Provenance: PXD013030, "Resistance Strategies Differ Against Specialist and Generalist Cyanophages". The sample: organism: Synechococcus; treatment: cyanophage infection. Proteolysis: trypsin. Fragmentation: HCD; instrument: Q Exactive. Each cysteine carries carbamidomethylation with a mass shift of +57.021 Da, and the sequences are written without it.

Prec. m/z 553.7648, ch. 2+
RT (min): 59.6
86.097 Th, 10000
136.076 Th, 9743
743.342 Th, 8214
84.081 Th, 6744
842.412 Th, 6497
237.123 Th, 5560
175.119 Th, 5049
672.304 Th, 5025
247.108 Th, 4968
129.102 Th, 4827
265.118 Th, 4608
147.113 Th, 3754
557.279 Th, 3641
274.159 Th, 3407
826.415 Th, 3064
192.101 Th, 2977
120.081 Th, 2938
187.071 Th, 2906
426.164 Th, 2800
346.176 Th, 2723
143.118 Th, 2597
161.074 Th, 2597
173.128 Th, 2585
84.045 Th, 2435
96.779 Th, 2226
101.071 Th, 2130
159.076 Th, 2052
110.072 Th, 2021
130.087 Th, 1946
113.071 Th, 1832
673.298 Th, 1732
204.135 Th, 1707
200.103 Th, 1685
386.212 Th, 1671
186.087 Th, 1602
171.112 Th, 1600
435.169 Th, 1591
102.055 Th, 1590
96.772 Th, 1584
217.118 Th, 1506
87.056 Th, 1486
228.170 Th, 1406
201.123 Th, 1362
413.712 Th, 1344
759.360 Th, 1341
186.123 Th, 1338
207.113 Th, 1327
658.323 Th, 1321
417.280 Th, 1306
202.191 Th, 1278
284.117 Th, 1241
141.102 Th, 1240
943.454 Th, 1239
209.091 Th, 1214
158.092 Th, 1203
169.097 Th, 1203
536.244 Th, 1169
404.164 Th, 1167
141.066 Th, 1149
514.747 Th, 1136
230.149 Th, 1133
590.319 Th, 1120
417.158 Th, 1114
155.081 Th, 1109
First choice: YTVADGNGPGR
Match confidence: very strong, 99%
Elemental formula: C46H71N15O17
Calculated monoisotopic mass: 1105.5152 Da
Precursor error: -0.2 ppm
Matched intensity: 37%
Bonds covered: 7 of 10
Order not shown by the fragments: G6-N7, G8-G10
Fragment matches:
87.056	imm(N)
136.076	imm(Y)
158.092	y1-NH3
175.119	y1
237.123	a2
247.108	b2-H2O
265.118	b2
346.176	b3-H2O
386.212	y4
557.279	y6
672.304	y7
743.342	y8
842.412	y9
943.454	y10